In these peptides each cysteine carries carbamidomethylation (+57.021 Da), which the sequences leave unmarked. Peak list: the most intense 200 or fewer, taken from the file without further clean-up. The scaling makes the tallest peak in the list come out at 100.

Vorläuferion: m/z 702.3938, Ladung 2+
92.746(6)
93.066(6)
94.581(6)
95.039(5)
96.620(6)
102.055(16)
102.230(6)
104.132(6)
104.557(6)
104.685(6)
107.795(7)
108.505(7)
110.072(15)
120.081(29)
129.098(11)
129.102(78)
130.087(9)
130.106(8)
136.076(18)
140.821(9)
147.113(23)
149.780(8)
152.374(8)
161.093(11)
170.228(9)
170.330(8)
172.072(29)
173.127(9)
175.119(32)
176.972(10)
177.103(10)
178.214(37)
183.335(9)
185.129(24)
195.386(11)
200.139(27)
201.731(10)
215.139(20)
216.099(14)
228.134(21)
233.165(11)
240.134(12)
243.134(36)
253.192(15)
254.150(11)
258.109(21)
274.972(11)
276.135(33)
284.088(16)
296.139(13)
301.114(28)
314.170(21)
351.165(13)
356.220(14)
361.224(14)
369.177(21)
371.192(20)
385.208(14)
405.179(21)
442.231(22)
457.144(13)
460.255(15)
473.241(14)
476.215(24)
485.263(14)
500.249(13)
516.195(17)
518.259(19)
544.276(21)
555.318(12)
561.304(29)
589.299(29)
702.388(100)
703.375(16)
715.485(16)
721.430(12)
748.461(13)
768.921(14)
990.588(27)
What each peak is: none
Putative peptide: no confident match

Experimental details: organism=Borreliella burgdorferi.